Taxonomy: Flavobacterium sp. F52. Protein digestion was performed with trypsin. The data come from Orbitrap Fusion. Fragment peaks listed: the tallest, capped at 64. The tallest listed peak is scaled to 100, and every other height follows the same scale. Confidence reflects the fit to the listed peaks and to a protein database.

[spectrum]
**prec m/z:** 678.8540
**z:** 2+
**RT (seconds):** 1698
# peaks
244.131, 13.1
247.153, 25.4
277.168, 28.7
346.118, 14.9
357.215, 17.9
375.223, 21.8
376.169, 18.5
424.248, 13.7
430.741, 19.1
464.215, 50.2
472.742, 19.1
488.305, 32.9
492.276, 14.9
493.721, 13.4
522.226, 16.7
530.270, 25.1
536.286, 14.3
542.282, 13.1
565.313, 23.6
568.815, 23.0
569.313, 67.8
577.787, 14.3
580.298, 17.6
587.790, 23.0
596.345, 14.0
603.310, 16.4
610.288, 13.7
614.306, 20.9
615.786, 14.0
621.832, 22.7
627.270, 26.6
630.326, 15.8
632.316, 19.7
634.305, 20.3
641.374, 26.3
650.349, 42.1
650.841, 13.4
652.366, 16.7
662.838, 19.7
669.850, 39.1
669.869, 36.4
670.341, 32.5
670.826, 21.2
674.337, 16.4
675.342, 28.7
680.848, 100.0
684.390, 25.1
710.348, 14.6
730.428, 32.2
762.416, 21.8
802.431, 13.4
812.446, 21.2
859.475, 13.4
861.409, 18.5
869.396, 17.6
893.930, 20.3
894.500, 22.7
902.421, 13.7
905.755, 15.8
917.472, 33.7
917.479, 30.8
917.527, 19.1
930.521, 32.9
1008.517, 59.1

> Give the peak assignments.
375.223 -> y3; 488.305 -> y4; 730.428 -> y6; 1008.517 -> y8; 568.815 -> y9 2+; 650.349 -> y10 2+; 464.215 -> b4; 627.270 -> b5; 869.396 -> b7; 244.131 -> y2-H2O; 357.215 -> y3-H2O; 669.850 -> parent-H2O 2+; 670.341 -> parent-NH3 2+

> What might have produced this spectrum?
1) GYKDYELIIDK | near certain, 99%